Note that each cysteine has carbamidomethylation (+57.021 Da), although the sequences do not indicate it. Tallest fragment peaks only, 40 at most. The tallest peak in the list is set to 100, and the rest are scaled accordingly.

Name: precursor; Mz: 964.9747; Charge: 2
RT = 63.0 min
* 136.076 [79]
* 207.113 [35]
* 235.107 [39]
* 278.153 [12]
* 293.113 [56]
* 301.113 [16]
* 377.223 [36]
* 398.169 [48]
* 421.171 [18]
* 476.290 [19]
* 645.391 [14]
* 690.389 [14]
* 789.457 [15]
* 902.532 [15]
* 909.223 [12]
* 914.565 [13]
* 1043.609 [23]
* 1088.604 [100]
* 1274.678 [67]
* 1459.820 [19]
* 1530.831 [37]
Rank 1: SFYEQWGEIVDVVVMK
Match probability: 0.99
Modified residues: none
Share of listed intensity explained: 80%
Peaks accounted for: 278.153 = y2, 377.223 = y3, 476.290 = y4, 690.389 = y6, 789.457 = y7, 902.532 = y8, 1088.604 = y10, 1274.678 = y11, 235.107 = b2, 398.169 = b3, 207.113 = a2, 293.113 = internal YE, 421.171 = internal YEQ, 136.076 = immonium Y

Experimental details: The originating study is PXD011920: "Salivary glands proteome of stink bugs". Experimental condition: material: salivary glands (mature females); extract: soluble protein, trypsin digest. Enzyme: trypsin. Measured on Q Exactive Plus.